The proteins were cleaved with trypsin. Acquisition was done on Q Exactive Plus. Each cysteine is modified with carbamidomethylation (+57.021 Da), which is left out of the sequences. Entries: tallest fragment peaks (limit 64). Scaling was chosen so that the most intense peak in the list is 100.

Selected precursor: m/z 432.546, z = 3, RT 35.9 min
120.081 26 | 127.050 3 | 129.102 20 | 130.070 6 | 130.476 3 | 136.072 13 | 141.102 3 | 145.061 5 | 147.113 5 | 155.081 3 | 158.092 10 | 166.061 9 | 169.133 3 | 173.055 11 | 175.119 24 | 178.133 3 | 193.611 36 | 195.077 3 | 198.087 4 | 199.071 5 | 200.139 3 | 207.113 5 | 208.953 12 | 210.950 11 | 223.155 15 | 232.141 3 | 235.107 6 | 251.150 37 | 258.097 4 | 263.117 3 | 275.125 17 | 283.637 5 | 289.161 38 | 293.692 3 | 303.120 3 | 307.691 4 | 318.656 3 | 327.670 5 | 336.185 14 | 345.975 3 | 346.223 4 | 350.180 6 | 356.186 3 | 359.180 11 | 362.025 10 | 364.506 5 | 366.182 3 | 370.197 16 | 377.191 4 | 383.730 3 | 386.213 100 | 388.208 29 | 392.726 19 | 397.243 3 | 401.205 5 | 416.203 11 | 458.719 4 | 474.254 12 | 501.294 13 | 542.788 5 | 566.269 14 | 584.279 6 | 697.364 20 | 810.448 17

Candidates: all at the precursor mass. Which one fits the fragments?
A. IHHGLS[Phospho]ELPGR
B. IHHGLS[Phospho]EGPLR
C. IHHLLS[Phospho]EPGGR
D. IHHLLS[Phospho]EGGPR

Option C: IHHLLS[Phospho]EPGGR. Matched ions (b and y): 4 for A, 3 for B, 9 for C and 7 for D.

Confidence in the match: firm, 99%
Interpreted peaks:
155.081 int PG
158.092 y1-NH3
175.119 y1
193.611 y4(2+)
223.155 a2
232.141 y2
251.150 b2
275.125 int HH
289.161 y3
307.691 b5(2+)
370.197 b3-H2O
386.213 y4
388.208 b3
474.254 y9-H3PO4(2+)
501.294 b4
542.788 y10-H3PO4(2+)
584.279 y6-H3PO4
697.364 y7-H3PO4
810.448 y8-H3PO4